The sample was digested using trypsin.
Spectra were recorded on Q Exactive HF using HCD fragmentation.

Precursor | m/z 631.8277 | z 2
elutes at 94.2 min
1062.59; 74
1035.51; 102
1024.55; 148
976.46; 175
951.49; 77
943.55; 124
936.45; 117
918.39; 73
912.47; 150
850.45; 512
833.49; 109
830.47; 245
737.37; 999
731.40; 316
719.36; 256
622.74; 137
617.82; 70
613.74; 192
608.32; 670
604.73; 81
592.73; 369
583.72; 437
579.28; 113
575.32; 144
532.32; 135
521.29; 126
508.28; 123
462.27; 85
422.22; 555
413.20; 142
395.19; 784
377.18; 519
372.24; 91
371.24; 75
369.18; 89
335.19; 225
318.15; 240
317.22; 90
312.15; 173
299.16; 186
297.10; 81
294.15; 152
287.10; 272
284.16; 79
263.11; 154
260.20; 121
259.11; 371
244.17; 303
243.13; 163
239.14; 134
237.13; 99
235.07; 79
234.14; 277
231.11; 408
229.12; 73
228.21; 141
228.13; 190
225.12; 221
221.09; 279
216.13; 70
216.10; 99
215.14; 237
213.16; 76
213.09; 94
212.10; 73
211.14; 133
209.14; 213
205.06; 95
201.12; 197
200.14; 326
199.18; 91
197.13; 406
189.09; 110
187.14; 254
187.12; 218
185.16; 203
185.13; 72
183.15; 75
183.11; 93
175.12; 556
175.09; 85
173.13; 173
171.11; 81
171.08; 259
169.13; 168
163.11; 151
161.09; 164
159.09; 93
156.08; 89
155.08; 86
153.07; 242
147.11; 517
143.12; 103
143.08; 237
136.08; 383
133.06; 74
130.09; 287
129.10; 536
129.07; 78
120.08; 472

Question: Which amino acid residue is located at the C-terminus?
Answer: The residue is lysine (K).

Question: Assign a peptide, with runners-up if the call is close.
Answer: [Gln->pyro-Glu]-QISTLESVSTSK
Certainty: confident, 99%

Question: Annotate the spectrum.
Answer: y1+ 147.11; y2+ 234.14; y3+ 335.19; y4+ 422.22; y5+ 521.29; y6+ 608.32; y7+ 737.37; y8+ 850.45; y9+ 951.49; b2+ 225.12; b3+ 312.15; b4+ 413.20; y1-H2O+ 129.10; y1-NH3+ 130.09; y2-H2O+ 216.13; y7-H2O+ 719.36; b3-H2O+ 294.15; b4-H2O+ 395.19; b5-H2O+ 508.28; a2+ 197.13; a3+ 284.16